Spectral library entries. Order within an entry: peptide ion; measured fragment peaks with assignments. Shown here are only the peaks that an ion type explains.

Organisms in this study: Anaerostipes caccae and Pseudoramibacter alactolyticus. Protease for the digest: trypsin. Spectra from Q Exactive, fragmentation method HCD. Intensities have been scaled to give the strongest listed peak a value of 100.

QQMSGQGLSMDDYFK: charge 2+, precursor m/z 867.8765
(120.0806,21) = F immonium
(129.1022,30) = y1-H2O
(130.0857,15) = y1-NH3
(136.0753,21) = Y immonium
(147.1128,30) = y1
(186.0868,8) = int(GQ)
(191.0845,14) = int(MS-CO)
(219.0786,16) = int(MS)
(239.1136,33) = b2-H2O
(240.0974,74) = b2-NH3
(257.1242,47) = b2
(273.1198,10) = int(SGQ)
(294.1808,50) = y2
(362.1014,9) = int(MDD)
(370.1545,19) = b3-H2O
(371.1367,31) = b3-NH3
(388.1655,15) = b3
(394.1231,8) = int(DDY)
(404.1620,7) = int(QMSG)
(449.1321,14) = int(SMDD)
(457.1861,7) = b4-H2O
(457.2448,33) = y3
(458.1697,18) = b4-NH3
(514.2097,10) = b5-H2O
(515.1897,7) = b5-NH3
(532.2174,8) = b5
(572.2734,39) = y4
(642.2682,12) = b6-H2O
(643.2465,7) = b6-NH3
(687.2969,32) = y5
(699.2934,7) = b7-H2O
(700.2728,39) = b7-NH3
(812.3694,10) = b8-H2O
(818.3322,38) = y6
(858.8694,40) = p-H2O++
(887.3621,8) = y7-H2O
(905.3679,93) = y7
(1018.4554,27) = y8
(1075.4758,100) = y9
(1145.4717,16) = b11-H2O
(1186.5105,23) = y10-NH3
(1347.5876,70) = y12
(1423.5535,10) = b13-H2O
(1478.6196,47) = y13
Confidence in the match: high, 99%